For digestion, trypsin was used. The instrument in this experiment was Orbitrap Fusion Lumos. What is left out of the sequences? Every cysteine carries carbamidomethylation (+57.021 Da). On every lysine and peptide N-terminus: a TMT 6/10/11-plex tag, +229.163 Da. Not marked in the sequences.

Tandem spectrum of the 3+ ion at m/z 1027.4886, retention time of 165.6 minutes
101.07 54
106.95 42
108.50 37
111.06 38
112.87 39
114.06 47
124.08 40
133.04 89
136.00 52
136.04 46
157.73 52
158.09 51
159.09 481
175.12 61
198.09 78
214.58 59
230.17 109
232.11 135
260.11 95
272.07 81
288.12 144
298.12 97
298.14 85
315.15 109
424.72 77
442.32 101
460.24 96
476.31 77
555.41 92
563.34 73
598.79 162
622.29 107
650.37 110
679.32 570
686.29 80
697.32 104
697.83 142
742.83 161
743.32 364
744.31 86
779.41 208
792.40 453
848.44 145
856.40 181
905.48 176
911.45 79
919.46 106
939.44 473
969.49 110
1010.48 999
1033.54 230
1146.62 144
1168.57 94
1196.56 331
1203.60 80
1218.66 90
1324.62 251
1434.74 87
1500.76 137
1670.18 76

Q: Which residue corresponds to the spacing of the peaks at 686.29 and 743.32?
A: The gap equals 57.03 and corresponds to glycine (G), which has a residue mass of 57.02.

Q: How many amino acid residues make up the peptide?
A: The peptide is 25 residues long.

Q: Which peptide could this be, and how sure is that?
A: VFSSECAWQCVSEALQILGGSGYM(ox)R
Chance of being right: 0.99

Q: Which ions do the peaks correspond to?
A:
| m/z | ion |
|---|---|
| 1010.48 | b7 |
| 679.32 | y7-CH4SO |
| 159.09 | immonium W |
| 939.44 | b6 |
| 792.40 | y8-CH4SO |
| 743.32 | y7 |
| 1196.56 | b8 |
| 1324.62 | b9 |
| 1033.54 | y10-CH4SO |
| 779.41 | b5 |
| 856.40 | y8 |
| 905.48 | y9-CH4SO |
| 288.12 | int. SEA |
| 1146.62 | y11-CH4SO |
| 232.11 | int. CV-CO |
| 969.49 | y9 |
| 650.37 | b4 |
| 315.15 | int. WQ |
| 230.17 | intact tag |
| 622.29 | y6-CH4SO |
| 260.11 | int. CV |
| 1168.57 | a8 |
| 133.04 | immonium C(cam) |
| 686.29 | y6 |
| 911.45 | a6 |
| 476.31 | b2 |
| 563.34 | b3 |
| 175.12 | y1 |
| 101.07 | immonium Q |
| 158.09 | y1-NH3 |

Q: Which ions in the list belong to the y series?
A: y1, y6, y7, y8 and y9.

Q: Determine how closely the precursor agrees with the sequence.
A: Expected m/z 1027.4874; deviation +1.1 ppm.

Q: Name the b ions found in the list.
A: b2, b3, b4, b5, b6, b7, b8 and b9.

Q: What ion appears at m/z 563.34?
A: The peak at m/z 563.34 is assigned to b3, which represents the first 3 residues (VFS), charge 1+.